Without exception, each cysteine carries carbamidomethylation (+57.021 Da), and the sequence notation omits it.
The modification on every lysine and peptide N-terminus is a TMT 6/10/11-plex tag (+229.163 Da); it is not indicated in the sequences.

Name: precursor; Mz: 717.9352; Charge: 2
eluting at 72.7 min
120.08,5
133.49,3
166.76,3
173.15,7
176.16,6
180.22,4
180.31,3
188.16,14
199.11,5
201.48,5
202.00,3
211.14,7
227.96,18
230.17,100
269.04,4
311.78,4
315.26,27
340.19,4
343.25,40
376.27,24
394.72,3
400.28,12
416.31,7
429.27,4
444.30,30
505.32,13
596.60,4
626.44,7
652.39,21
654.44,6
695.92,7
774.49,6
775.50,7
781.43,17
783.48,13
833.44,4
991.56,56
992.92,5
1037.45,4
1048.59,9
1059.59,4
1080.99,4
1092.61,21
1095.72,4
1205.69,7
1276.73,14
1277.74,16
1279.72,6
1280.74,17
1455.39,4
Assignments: y1 +K at 376.27; y2 +E at 505.32; y3 +F at 652.39; y4 +E at 781.43; y6 +PL at 991.56; y7 +T at 1092.61; b1 +I at 343.25; b2 +T at 444.30; b4 +PL at 654.44; b5 +E at 783.48; b7 +FE at 1059.59; a1 at 315.26; a2 at 416.31; a4 at 626.44; internal TP at 199.11; internal PL at 211.14; internal PLE at 340.19; F immonium at 120.08; whole tag at 230.17
ID: ITPLEFEK 99%
Calculated monoisotopic mass: 1433.8536 Da
Error: +1.6 ppm
Intensity explained: 65%
Bond coverage: 6 of 7

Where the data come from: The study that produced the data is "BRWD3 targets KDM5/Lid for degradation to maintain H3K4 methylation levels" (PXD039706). The sample was obtained from Drosophila melanogaster. Enzyme used for proteolysis: trypsin. Instrument: Orbitrap Fusion, HCD.